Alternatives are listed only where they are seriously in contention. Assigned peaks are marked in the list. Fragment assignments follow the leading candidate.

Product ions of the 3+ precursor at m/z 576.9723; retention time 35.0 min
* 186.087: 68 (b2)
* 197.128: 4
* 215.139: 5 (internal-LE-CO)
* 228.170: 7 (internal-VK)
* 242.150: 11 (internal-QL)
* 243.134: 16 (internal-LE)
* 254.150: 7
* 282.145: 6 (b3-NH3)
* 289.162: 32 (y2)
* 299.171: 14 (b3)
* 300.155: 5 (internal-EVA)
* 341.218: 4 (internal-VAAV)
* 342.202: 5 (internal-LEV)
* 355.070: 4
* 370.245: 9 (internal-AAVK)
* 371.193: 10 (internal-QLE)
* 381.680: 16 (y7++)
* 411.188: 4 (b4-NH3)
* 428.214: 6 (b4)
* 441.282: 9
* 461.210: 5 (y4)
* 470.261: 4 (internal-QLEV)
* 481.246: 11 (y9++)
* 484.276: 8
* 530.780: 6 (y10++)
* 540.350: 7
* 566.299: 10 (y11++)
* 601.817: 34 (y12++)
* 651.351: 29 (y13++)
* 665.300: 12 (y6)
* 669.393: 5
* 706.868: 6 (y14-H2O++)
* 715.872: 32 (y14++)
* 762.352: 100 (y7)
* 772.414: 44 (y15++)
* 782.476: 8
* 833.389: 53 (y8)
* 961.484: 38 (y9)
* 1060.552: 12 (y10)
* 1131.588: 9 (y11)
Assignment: GQLEVAAVKAPGFGDNR - 99%
Modifications: none | Calculated monoisotopic mass: 1727.8955 Da | Mass error: -0.2 ppm | Intensity explained: 92% | Bond coverage: 12 of 16 | Protein: Mitochondrial heat shock protein 60-like protein (CTHT_0006080, G0RYB3) | Protein positions: 295-311 | Species: Chaetomium thermophilum | Residues whose order the peaks leave open: G1-Q2, G12-F13, G14-D15, N16-R17

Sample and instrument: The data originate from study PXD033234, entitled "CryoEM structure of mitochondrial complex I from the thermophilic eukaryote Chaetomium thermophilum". The sample analysed here came from Thermochaetoides thermophila. Sample details: material: purified mitochondrial complex I. The protease used was trypsin. Spectra were acquired by HCD fragmentation; the instrument was Orbitrap Fusion Lumos.